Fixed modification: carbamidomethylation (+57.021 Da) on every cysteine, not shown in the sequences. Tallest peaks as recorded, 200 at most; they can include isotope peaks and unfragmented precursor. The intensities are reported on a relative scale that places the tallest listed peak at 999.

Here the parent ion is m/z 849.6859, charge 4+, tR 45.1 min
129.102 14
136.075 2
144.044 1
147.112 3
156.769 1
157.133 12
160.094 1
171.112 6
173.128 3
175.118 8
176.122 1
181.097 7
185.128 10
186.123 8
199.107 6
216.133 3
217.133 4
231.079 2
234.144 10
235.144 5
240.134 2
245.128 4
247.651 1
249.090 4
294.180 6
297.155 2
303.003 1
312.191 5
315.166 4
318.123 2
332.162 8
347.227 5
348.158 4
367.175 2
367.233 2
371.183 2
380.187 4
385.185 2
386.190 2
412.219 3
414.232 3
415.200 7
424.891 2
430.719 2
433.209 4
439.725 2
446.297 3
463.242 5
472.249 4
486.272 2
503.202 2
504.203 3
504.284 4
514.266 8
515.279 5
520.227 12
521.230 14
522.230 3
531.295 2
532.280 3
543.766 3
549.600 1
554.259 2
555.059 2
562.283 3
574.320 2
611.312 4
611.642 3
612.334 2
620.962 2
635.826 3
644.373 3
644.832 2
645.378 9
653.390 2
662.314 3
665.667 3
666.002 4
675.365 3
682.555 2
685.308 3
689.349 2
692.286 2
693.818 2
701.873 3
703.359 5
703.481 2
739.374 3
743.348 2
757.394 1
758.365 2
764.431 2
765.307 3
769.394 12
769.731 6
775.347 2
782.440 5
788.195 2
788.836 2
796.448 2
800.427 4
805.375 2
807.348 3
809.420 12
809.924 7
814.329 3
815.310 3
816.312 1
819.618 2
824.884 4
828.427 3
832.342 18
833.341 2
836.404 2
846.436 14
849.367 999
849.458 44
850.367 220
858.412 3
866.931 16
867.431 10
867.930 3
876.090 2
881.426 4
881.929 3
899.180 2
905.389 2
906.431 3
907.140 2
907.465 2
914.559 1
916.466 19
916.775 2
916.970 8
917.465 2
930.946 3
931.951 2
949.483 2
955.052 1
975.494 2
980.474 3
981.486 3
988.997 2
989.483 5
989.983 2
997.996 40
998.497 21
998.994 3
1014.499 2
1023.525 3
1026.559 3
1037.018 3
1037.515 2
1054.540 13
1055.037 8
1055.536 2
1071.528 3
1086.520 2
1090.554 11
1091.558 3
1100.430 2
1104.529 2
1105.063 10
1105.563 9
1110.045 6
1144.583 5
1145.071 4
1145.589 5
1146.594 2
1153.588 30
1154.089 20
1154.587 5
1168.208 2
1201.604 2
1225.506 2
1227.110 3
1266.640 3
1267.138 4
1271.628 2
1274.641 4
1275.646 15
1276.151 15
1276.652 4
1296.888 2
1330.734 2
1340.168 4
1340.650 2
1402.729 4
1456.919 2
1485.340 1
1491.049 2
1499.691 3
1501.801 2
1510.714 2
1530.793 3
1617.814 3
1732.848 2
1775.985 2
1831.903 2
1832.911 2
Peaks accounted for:
147.112 y1
234.144 y2
347.227 y3
446.297 y4
1274.641 y10
1402.729 y11
701.873 y11^2
1530.793 y12
1617.814 y13
809.420 y13^2
1732.848 y14
866.931 y14^2
916.466 y15^2
611.312 y15^3
997.996 y16^2
665.667 y16^3
1054.540 y17^2
703.359 y17^3
1105.063 y18^2
1153.588 y19^2
769.394 y19^3
1275.646 y21^2
1340.168 y22^2
185.128 b2
332.162 b3
433.209 b4
532.280 b5
846.436 b8
472.249 b9^2
1090.554 b10
644.832 b12^2
129.102 y1-18
216.133 y2-18
757.394 y12-17^2
858.412 y14-17^2
989.483 y16-17^2
1144.583 y19-18^2
1266.640 y21-18^2
415.200 b4-18
514.266 b5-18
782.440 b8-64
828.427 b8-18
463.242 b9-18^2
1026.559 b10-64
1271.628 b12-17
635.826 b12-18^2
157.133 a2
504.284 a5
171.112 int PT-28
181.097 int PT-18
186.123 int GK
199.107 int PT
217.133 int PF-28
231.079 int M(ox)T-18
245.128 int PF
249.090 int M(ox)T
294.180 int PTI-18
297.155 int GKE-18
312.191 int PTI
315.166 int GKE
348.158 int M(ox)TV
412.219 int GKEP
414.232 int VGKE
574.320 int PTIYV
689.349 int PTIYVD
136.075 immonium Y
611.642 y15^3 isotope
666.002 y16^3 isotope
769.731 y19^3 isotope
809.924 y13^2 isotope
867.431 y14^2 isotope
867.930 y14^2 2nd isotope
916.970 y15^2 isotope
917.465 y15^2 2nd isotope
989.983 y16-17^2 isotope
998.497 y16^2 isotope
998.994 y16^2 2nd isotope
1055.037 y17^2 isotope
1055.536 y17^2 2nd isotope
1091.558 b10 isotope
1105.563 y18^2 isotope
1154.089 y19^2 isotope
1154.587 y19^2 2nd isotope
1267.138 y21-18^2 isotope
1276.151 y21^2 isotope
1276.652 y21^2 2nd isotope
Peptide call: ALM(ox)TVGKEPFPTIYVDSQKENERWNVISK (prob. 99%)
Modifications: oxidation on M3; Molecular formula: C152H239N39O47S; Explained intensity: 27%; Backbone bonds with an ion: 21 of 28; Protein: Asparagine--tRNA ligase, cytoplasmic (NARS1, O43776); Protein's organism: Homo sapiens; Observed mass: 3394.714 Da; Order not fixed by the main ion series: A1-L2, G6-K7, E20-N25

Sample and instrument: Sampled organism(s): Homo sapiens. Recorded for this sample: clinical group: histologically normal; time: fetal; material: testis; extract: basic reversed-phase peptide fractionation; method: basic reversed-phase fractionation, LTQ Orbitrap Elite; fraction: 17. The peptides come from proteins digested with trypsin. Ions fragmented via HCD.